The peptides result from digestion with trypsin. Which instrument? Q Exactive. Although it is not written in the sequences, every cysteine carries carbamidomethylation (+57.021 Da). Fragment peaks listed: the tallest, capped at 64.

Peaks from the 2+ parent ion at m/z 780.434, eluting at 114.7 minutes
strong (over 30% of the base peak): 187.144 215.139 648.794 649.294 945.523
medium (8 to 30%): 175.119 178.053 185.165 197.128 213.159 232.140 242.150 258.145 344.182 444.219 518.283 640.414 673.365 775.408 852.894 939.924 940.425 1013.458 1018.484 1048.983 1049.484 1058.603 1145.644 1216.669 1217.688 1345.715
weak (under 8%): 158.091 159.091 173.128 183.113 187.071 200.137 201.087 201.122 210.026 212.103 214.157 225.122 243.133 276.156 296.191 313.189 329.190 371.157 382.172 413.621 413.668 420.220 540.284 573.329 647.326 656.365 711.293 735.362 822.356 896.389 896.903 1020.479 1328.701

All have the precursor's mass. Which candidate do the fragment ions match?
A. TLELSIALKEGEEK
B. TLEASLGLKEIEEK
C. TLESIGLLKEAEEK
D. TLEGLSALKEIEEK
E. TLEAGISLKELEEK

The peptide is TLEASLGLKEIEEK (B).

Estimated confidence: 0.90
Ions assigned: int SL-28 at 173.128; int SL-18 at 183.113; a2 at 187.144; b2-18 at 197.128; int EA at 201.087; int SL at 201.122; b2 at 215.139; int LE-18 at 225.122; int LE at 243.133; y2-18 at 258.145; y2 at 276.156; b3 at 344.182; y4 at 518.283; y10(2+) at 573.329; y5 at 647.326; y12(2+) at 673.365; y6 at 775.408; y8 at 945.523; y9 at 1058.603; y10 at 1145.644; y11 at 1216.669; y12-17 at 1328.701; y12 at 1345.715